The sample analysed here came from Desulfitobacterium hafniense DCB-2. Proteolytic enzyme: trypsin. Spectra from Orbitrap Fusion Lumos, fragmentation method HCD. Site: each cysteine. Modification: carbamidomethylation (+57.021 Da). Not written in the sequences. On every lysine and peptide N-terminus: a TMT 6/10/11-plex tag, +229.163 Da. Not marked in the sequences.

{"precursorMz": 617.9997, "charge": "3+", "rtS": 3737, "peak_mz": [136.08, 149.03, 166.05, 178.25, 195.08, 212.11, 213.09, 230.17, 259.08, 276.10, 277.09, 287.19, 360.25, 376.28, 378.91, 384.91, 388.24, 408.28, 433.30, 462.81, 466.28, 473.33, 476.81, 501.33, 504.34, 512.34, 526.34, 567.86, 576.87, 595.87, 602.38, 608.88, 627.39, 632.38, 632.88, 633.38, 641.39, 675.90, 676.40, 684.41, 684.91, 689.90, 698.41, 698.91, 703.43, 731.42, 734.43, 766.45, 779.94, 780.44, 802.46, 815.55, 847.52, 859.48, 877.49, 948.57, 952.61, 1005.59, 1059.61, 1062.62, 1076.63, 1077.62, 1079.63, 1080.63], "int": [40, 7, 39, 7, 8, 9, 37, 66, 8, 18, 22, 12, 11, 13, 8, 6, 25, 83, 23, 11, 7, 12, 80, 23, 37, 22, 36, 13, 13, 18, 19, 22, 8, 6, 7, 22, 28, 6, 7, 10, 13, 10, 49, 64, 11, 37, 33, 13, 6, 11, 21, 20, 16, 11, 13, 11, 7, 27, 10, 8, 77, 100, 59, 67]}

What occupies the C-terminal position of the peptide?
Methionine, symbol M.

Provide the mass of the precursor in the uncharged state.
1850.977 Da, from (m/z − 1.00728) × 3.

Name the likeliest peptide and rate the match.
  IKDHVTENYQM[Oxidation] (very strong, 99%)

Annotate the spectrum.
136.08 [imm Y]; 166.05 [y1]; 230.17 [whole tag]; 276.10 [y2-H2O]; 277.09 [y2-NH3]; 408.28 [b3²⁺]; 476.81 [b4²⁺]; 526.34 [b5²⁺]; 567.86 [b6-H2O²⁺]; 576.87 [b6²⁺]; 632.38 [b7-H2O²⁺]; 632.88 [b7-H2O²⁺ 13C]; 641.39 [b7²⁺]; 689.90 [b8-NH3²⁺]; 698.41 [b8²⁺]; 698.91 [b8²⁺ 13C]; 779.94 [b9²⁺]; 780.44 [b9²⁺ 13C]; 815.55 [b3]; 952.61 [b4]